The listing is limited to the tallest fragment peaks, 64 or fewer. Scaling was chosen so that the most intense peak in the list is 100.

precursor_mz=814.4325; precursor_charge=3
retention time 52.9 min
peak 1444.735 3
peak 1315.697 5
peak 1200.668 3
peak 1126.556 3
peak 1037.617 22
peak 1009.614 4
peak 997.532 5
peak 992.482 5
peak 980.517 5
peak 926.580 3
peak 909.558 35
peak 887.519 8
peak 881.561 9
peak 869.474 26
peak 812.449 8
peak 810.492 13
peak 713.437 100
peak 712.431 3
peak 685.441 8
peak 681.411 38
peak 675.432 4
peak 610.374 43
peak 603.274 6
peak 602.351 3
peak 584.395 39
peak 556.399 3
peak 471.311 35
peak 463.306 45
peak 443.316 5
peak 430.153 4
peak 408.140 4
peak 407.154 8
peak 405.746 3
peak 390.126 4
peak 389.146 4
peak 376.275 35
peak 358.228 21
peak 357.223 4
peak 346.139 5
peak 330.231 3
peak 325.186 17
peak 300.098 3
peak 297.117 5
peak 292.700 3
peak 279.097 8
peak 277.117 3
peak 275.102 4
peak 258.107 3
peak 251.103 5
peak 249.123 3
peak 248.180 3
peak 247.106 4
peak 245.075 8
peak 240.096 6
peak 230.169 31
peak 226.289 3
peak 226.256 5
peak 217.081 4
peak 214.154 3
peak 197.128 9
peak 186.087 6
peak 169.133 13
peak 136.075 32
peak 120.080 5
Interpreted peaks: 120.080 [imm F], 136.075 [imm Y], 169.133 [int(PV-CO)], 186.087 [int(QG)], 197.128 [int(PV)], 217.081 [int(DE-CO)], 230.169 [cleaved tag], 240.096 [int(EQ-H2O)], 245.075 [int(DE)], 251.103 [int(YD-CO)], 258.107 [int(EQ)], 279.097 [int(YD)], 325.186 [int(PVQ)], 330.231 [a1], 358.228 [b1], 376.275 [y1], 390.126 [int(YDE-H2O)], 407.154 [int(QYD)], 408.140 [int(YDE)], 430.153 [int(DEQG)], 443.316 [a2], 463.306 [y2], 471.311 [b2], 556.399 [a3], 584.395 [b3], 603.274 [int(PVQYD)], 610.374 [y3], 681.411 [y4], 685.441 [a4], 713.437 [b4], 810.492 [b5], 812.449 [y5], 869.474 [y6], 881.561 [a6], 909.558 [b6], 997.532 [y7], 1009.614 [a7], 1037.617 [b7], 1200.668 [b8], 1315.697 [b9], 1444.735 [b10]
Ranking:
- [TMT6plex]-QLIEPVQYDEQGMAFSK[TMT6plex] (99%)
PTMs: a TMT 6/10/11-plex tag on the N-terminus and a TMT 6/10/11-plex tag on K17
Calculated mass: 2440.2714 Da
Intensity explained: 88%
From protein: Small ribosomal subunit protein uS9m (MRPS9, P82933)
Location: 255-271
Species: Homo sapiens
Precursor neutral mass: 2440.276 Da
Stretches of unproven order: none

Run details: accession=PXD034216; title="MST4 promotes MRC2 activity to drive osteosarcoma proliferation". Sample species: Homo sapiens. Recorded for this sample: strain: SaOS-2; material: osteosarcoma cells; tmt mix: MST4 overexpression and empty vector control, three replicates each. Peptides were produced with trypsin as the protease. Instrument and fragmentation method: Orbitrap Fusion, HCD.